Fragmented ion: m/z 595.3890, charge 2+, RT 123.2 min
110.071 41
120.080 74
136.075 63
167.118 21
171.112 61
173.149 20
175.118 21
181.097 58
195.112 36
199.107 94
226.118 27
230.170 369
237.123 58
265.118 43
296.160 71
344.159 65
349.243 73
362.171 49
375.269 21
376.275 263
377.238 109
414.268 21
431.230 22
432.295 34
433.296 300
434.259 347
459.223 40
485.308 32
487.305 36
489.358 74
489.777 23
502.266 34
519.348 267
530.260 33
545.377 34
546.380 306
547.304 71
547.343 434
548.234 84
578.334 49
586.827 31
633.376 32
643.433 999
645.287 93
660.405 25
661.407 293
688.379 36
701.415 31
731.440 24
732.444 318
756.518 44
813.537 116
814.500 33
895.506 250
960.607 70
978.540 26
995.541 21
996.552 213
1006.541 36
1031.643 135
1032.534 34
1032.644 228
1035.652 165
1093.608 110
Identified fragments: 376.275 (y1 +K[+229.1629]), 489.358 (y2 +L), 546.380 (y3 +G), 643.433 (y4 +P), 756.518 (y5 +I), 813.537 (y6 +G), 377.238 (b1 +[+229.1629]-F), 434.259 (b2 +G), 547.343 (b3 +I), 701.415 (b5 +PG), 814.500 (b6 +L), 349.243 (a1), 519.348 (a3), 171.112 (int(GI)), 120.080 (imm F), 230.170 (tag ion)
Candidates:
- [+229.1629]-FGIPGLK[+229.1629] (confidence 99%)
Modified residues: a TMT 6/10/11-plex tag on the N-terminus and a TMT 6/10/11-plex tag on K7; Molecular formula: C52[13C]8H98N10[15N]2O12; Matched intensity: 50%; Bond coverage: 6 of 6; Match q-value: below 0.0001; Precursor neutral mass: 1188.763 Da; Stretches of unproven order: none

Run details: The sample comes from Felis catus. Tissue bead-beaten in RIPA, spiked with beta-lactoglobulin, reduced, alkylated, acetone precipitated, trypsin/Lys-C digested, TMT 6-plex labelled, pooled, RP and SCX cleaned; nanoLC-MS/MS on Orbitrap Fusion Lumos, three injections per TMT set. The protease here was trypsin. Tandem mass spectra were obtained on Orbitrap Fusion Lumos.